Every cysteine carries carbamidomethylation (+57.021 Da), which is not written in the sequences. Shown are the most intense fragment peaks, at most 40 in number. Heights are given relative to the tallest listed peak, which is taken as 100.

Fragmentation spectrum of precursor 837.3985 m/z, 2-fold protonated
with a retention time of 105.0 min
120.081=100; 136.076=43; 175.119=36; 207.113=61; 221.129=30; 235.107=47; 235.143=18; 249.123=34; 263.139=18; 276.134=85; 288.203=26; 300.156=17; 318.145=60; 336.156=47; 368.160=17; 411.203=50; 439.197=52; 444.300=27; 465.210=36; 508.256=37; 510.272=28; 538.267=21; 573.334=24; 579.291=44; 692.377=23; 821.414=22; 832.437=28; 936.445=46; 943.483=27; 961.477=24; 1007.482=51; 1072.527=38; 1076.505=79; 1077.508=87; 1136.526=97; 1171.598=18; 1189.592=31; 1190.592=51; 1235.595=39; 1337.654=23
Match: AGFYVEADELASM(+15.99)VR
Confidence in the match: 0.99
Chemical formula: C73H112N18O25S
Precursor mass error: +3.4 ppm
Bonds covered: 10 of 14
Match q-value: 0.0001
Precursor neutral mass: 1672.782 Da
Residues the ladder does not order: A1-F3, S12-V14
Assignments:
imm F 120.081
imm Y 136.076
y1 175.119
internal YV-CO 235.143
internal YV 263.139
b3 276.134
internal VEA 300.156
internal GFY 368.160
a4 411.203
b4 439.197
y4 508.256
a5 510.272
b5 538.267
y5 579.291
y6 692.377
y7 821.414
y8 936.445
y9-CH4SO 943.483
y9 1007.482
y10-CH4SO 1072.527
y10 1136.526
y11-CH4SO 1171.598
y11 1235.595

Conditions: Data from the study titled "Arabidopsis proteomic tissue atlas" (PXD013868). The specimen is from Arabidopsis thaliana. Conditions of this sample: strain: Columbia-0; genotype: wild type. Proteins were proteolysed with trypsin. Measured on Q Exactive HF (HCD).